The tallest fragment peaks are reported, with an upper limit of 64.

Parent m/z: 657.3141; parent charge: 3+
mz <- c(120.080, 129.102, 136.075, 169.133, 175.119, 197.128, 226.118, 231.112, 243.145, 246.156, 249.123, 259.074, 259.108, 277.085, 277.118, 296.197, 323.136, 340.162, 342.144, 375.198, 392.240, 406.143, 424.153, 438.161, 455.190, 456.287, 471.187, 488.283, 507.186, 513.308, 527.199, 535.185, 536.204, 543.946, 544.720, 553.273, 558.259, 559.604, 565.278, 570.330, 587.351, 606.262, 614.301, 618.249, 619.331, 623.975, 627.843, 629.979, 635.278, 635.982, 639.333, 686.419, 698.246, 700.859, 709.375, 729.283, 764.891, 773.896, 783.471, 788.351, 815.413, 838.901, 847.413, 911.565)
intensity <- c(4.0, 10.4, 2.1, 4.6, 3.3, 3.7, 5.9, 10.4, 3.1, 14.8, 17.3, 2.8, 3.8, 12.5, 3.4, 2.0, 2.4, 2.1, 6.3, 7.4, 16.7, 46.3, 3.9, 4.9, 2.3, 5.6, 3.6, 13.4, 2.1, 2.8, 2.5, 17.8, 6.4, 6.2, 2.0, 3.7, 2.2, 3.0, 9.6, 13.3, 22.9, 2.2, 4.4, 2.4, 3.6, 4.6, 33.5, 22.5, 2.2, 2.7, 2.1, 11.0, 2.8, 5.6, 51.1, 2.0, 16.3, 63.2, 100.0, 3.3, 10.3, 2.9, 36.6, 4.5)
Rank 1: EFM[Oxidation]EYDNNKPVVLEAR
Certainty: 0.99
Mods: oxidation on M3
Elemental formula: C86H132N22O29S
Calculated monoisotopic mass: 1968.9251 Da
Share of listed intensity explained: 84%
Backbone bonds with an ion: 15 of 15
Observed mass: 1968.920 Da
Stretches of unproven order: none
Identified fragments:
immonium F: 120.080
immonium Y: 136.075
int(PV-CO): 169.133
y(1): 175.119
int(PV): 197.128
int(NK): 243.145
y(2): 246.156
a(2): 249.123
int(M[Oxidation]E-H2O): 259.074
b(2)-H2O: 259.108
int(M[Oxidation]E): 277.085
b(2): 277.118
int(PVV): 296.197
y(3): 375.198
y(7)++: 392.240
b(3)-H2O: 406.143
b(3): 424.153
y(8)++: 456.287
y(4): 488.283
int(YDNN): 507.186
y(9)++: 513.308
b(4)-H2O: 535.185
y(14)+++: 565.278
y(10)++: 570.330
y(5): 587.351
y(15)+++: 614.301
y(11)-NH3++: 619.331
y(11)++: 627.843
prec-CH4SO+++: 635.982
y(6): 686.419
b(5)-H2O: 698.246
y(12)-NH3++: 700.859
y(12)++: 709.375
y(13)-H2O++: 764.891
y(13)++: 773.896
y(7): 783.471
y(14)-CH4SO++: 815.413
y(14)-NH3++: 838.901
y(14)++: 847.413
y(8): 911.565

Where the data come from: Species listed for the study: Yarrowia lipolytica and Rhodotorula toruloides. Experimental condition: strain: IFO0880; material: cells; method: label-free data-dependent acquisition, Orbitrap Fusion Lumos. Cleaved with trypsin. For these spectra the fragmentation method was HCD.